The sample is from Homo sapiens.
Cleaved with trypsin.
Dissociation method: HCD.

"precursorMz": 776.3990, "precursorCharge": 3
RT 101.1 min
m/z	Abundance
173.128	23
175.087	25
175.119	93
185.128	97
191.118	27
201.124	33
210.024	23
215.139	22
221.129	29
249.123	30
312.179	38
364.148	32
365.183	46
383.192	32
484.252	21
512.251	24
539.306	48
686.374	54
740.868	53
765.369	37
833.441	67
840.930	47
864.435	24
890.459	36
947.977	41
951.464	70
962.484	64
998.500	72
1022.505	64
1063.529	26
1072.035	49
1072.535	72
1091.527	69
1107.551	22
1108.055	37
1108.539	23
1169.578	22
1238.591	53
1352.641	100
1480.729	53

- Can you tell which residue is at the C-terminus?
  Residue: arginine (R).

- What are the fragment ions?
  internal SI-CO 173.13; y1 175.12; b2 185.13; internal SI 201.12; internal FT-CO 221.13; internal FT 249.12; y2 312.18; internal FTD 364.15; y4 539.31; y5 686.37; y11(2+) 740.87; y6 833.44; y13(2+) 840.93; y14(2+) 890.46; y15(2+) 947.98; y7 962.48; y16(2+) 998.50; y17-NH3(2+) 1063.53; y17(2+) 1072.04; y17(2+) 13C 1072.54; y8 1091.53; y18(2+) 1107.55; y18(2+) 13C 1108.06; y9 1238.59; y10 1352.64; y11 1480.73

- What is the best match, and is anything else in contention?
  LAFTDVSIKNFEEFFNLHR (confidence 99%)

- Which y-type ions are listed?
  y1, y2, y4, y5, y6, y7, y8, y9, y10, y11, y13, y14, y15, y16, y17 and y18.

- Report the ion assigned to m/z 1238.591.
  The peak at m/z 1238.591 comes from y9, that is, the last 9 residues (FEEFFNLHR), charge 1+.

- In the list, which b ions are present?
  b2.

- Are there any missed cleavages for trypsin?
  1, after K9.